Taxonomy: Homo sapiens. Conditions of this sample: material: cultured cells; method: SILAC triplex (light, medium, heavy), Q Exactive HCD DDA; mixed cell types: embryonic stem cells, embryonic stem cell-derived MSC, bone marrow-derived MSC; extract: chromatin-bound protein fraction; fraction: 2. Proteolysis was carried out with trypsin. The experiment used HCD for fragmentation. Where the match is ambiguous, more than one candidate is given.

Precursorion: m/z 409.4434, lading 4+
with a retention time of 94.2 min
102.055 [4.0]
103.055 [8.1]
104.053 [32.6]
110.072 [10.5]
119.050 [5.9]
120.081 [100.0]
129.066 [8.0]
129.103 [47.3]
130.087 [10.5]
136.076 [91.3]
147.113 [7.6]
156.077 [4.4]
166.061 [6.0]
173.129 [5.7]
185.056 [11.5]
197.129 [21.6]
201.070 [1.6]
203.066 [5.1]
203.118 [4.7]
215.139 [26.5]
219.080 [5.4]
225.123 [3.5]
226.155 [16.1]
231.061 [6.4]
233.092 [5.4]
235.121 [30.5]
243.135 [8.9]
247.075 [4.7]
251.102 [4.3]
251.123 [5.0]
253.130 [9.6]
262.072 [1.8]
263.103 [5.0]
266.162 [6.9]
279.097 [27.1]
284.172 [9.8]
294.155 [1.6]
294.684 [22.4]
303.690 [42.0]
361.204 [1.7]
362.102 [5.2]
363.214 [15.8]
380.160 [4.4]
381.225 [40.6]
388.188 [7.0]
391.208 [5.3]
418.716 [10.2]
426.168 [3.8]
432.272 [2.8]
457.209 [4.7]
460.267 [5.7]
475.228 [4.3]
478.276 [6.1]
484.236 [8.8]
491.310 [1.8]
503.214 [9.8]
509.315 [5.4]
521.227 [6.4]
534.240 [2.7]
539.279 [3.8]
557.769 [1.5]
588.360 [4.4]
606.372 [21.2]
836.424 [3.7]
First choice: EIYDFMDDPKPHK
Match confidence: 99%
Not ruled out: none in contention
Modifications: none; Formula: C74H107N17O23S; Share of listed intensity explained: 81%; Protein: Phosphatidylserine synthase 2 (PTDSS2, Q9BVG9); Taxon: Homo sapiens; Precursor neutral mass: 1633.744 Da
Fragment annotation:
* 147.113 = y1
* 284.172 = y2
* 381.225 = y3
* 509.315 = y4
* 606.372 = y5
* 303.690 = y5++
* 361.204 = y6++
* 836.424 = y7
* 418.716 = y7++
* 484.236 = y8++
* 557.769 = y9++
* 243.135 = b2
* 521.227 = b4
* 129.103 = y1-H2O
* 130.087 = y1-NH3
* 266.162 = y2-H2O
* 363.214 = y3-H2O
* 491.310 = y4-H2O
* 475.228 = y8-H2O++
* 225.123 = b2-H2O
* 388.188 = b3-H2O
* 503.214 = b4-H2O
* 102.055 = a1
* 215.139 = a2
* 203.066 = internal DD-CO
* 219.080 = internal MD-CO
* 226.155 = internal PK
* 231.061 = internal DD
* 235.121 = internal PH
* 247.075 = internal MD
* 251.102 = internal YD-CO
* 263.103 = internal DF
* 279.097 = internal YD
* 362.102 = internal MDD
* 426.168 = internal YDF
* 460.267 = internal PKPH
* 104.053 = imm. M
* 110.072 = imm. H
* 120.081 = imm. F
* 136.076 = imm. Y